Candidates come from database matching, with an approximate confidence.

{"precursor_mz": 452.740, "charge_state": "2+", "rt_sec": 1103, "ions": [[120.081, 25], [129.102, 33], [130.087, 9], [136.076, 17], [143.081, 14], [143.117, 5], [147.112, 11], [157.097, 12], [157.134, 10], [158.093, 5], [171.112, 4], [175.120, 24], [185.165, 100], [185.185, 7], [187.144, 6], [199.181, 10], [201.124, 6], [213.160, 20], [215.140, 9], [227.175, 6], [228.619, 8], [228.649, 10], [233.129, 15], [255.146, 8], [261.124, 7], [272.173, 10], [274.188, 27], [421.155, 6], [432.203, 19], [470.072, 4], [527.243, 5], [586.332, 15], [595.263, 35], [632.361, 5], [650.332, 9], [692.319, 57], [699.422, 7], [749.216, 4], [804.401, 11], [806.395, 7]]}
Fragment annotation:
Imm-Y	136.076
y(1)-NH3	158.093
y(1)	175.120
a(2)	185.165
b(2)	213.160
internal PY-CO	233.129
y(2)-NH3	255.146
internal PY	261.124
y(2)	272.173
internal PYC[Carbamidomethyl]	421.155
y(3)	432.203
y(4)	595.263
y(5)	692.319
Best match: IVPYC[Carbamidomethyl]PR
Certainty: 99%
Mods: carbamidomethylation on C5; Elemental formula: C41H65N11O10S; Calculated monoisotopic mass: 903.4637 Da

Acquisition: The proteins underwent trypsin digestion. MS instrument: Q Exactive HF | fragmentation: HCD.